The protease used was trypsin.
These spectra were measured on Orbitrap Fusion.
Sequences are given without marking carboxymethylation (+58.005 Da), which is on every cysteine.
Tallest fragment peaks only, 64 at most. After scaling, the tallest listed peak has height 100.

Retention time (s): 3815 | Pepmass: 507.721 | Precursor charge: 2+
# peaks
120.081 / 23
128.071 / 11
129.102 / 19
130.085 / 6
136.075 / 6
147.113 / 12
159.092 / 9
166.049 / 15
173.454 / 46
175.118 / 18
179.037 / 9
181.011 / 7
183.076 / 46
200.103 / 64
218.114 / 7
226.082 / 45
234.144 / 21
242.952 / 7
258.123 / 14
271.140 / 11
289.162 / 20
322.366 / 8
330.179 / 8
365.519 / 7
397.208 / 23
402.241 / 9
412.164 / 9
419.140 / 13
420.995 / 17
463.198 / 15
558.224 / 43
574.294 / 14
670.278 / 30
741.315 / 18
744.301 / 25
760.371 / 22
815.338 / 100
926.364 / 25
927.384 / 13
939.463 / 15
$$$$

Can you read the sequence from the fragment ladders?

Neutral mass 1013.427 Da (precursor m/z 507.721, 2+).

y series read C-terminus first; origin at water plus a proton (19.018):
y1 147.113: +128.095 = K
y2 234.144: +87.031 = S
y3 397.208: +163.064 = Y
y4 558.224: +161.016 = C(+58.01)
y5 744.301: +186.077 = W
y6 815.338: +71.037 = A
Remainder from the last y ion to MH+: 199.10 = a gap that may be A + Q (this step gives no order)

b ions: N-terminus first, starting mass one proton (1.007):
b2 200.103: +199.096 = a gap that may be A + Q (this step gives no order)
b3 271.140: +71.037 = A

Combined: {199.096}AWCYSK. These steps give only the mass of each gap.

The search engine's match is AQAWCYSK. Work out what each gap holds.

Gap 199.096 -> AQ (199.096)
Peptide mass: 1013.428 Da (calculated).

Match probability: 99%
Annotation: y1-H2O 129.10, y1-NH3 130.09, imm. Y 136.08, y1 147.11, imm. W 159.09, b2-NH3 183.08, b2 200.10, y2 234.14, int(AW) 258.12, b3 271.14, y3 397.21, int(AWC) 419.14, y7-H2O++ 463.20, y4 558.22, y5 744.30, y6 815.34, y7-NH3 926.36